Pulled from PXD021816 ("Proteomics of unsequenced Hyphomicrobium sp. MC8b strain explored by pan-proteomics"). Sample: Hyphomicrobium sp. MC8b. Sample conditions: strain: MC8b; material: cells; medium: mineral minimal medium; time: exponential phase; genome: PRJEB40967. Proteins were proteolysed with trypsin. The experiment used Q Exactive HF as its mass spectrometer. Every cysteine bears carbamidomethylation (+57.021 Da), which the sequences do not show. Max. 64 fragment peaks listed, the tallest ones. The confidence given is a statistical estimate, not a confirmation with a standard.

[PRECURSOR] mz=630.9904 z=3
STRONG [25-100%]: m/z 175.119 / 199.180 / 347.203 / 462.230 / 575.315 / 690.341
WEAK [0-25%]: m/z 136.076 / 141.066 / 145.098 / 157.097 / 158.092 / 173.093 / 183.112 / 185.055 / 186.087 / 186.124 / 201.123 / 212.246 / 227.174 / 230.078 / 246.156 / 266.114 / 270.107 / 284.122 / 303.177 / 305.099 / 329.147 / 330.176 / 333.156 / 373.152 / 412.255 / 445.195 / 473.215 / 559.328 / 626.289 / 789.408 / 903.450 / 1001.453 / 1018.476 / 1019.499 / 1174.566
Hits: {"LIANFGTGVDNVDLDTAR": "high"}
Modifications: none
Chemical formula: C81H131N23O29
Mass error: +0.6 ppm
Explained intensity: 87%
Bonds covered: 13 of 17
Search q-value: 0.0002
Precursor neutral mass: 1889.949 Da
Order not shown by the fragments: A3-N4, G6-T7, G8-V9
Ion assignments: 145.098 is int. TA-CO, 157.097 is int. GV, 158.092 is y_1-NH3+, 173.093 is int. TA, 175.119 is y_1+, 186.087 is int. AN, 199.180 is a_2+, 227.174 is b_2+, 230.078 is int. DN, 246.156 is y_2+, 329.147 is int. VDN, 330.176 is y_3-NH3+, 333.156 is int. ANF, 347.203 is y_3+, 412.255 is b_4+, 445.195 is int. DLDT, 462.230 is y_4+, 559.328 is b_5+, 575.315 is y_5+, 690.341 is y_6+, 789.408 is y_7+, 903.450 is y_8+, 1001.453 is y_9-NH3+, 1018.476 is y_9+, 1174.566 is y_11+